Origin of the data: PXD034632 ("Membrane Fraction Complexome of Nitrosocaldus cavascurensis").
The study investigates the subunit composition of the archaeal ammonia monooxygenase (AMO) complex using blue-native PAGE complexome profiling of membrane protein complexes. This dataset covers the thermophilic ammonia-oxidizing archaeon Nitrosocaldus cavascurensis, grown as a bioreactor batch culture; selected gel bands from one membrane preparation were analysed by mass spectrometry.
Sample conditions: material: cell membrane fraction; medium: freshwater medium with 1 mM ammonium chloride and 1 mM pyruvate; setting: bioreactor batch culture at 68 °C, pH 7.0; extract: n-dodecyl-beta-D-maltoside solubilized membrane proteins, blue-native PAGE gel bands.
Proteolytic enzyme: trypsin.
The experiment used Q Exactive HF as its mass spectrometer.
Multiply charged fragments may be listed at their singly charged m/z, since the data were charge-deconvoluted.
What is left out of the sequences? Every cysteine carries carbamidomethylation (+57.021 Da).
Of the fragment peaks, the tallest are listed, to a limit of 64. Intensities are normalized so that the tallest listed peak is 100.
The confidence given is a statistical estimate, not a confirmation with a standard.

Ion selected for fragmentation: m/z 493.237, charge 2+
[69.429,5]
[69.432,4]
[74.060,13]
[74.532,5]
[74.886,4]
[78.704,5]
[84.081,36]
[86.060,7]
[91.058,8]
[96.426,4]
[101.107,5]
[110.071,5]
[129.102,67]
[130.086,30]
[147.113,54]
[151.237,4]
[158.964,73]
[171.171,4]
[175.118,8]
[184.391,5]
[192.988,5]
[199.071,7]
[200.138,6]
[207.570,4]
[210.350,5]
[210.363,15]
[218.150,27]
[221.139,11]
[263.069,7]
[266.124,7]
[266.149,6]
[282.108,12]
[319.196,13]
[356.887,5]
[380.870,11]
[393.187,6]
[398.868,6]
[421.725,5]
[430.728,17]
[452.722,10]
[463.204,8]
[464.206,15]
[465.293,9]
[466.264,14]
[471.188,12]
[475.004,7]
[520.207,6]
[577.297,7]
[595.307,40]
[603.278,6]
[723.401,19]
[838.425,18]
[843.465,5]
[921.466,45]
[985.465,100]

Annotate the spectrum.
imm T = 74.060, imm K-NH3 = 84.081, imm K = 101.107, y1-H2O = 129.102, y1-NH3 = 130.086, y1 = 147.113, b2-CH4SO = 199.071, y2-H2O = 200.138, y2 = 218.150, b2 = 263.069, y3 = 319.196, y4 = 466.264, b4 = 520.207, y5-H2O = 577.297, y5 = 595.307, b5-CH4SO = 603.278, y6 = 723.401, y7 = 838.425, parent = 985.465

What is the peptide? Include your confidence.
M(ox)DKEFTAK
How sure: near certain
Competing matches: none in contention